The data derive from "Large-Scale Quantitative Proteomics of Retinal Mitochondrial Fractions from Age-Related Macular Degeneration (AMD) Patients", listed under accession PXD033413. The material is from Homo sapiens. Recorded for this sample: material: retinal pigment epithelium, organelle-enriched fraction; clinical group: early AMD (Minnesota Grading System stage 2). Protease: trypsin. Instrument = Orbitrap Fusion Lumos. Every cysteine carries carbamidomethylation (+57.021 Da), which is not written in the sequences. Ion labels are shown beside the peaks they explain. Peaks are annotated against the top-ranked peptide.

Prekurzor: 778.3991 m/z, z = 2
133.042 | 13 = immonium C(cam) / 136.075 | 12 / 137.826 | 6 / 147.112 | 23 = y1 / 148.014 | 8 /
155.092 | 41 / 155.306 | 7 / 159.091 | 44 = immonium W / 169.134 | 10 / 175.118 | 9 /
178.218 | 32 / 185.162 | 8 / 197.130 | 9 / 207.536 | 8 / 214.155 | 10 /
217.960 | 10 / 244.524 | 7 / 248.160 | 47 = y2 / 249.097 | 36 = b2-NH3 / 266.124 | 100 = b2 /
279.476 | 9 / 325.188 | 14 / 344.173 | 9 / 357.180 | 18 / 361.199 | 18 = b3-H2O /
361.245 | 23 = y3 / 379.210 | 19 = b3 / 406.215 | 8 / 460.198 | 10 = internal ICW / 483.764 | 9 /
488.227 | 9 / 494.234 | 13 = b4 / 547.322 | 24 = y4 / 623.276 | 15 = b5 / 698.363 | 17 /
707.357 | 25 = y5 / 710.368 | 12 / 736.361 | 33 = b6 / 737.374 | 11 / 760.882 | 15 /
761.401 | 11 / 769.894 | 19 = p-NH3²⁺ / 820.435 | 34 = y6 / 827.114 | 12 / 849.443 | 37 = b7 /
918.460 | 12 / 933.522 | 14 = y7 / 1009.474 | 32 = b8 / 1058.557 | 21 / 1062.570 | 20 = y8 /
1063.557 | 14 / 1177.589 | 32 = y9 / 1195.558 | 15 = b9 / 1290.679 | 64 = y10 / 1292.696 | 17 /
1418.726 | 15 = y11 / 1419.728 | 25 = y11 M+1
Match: HQLDEIICWLTK - 0.99
PTMs: only the fixed ones
Molecular formula: C70H110N18O20S
Calculated monoisotopic mass: 1554.7864 Da
Mass error: -1.8 ppm
Intensity explained: 65%
Cleavages seen: 11 of 11
Protein: Utrophin (UTRN, P46939)
Protein positions: 2091-2102
Taxon: Homo sapiens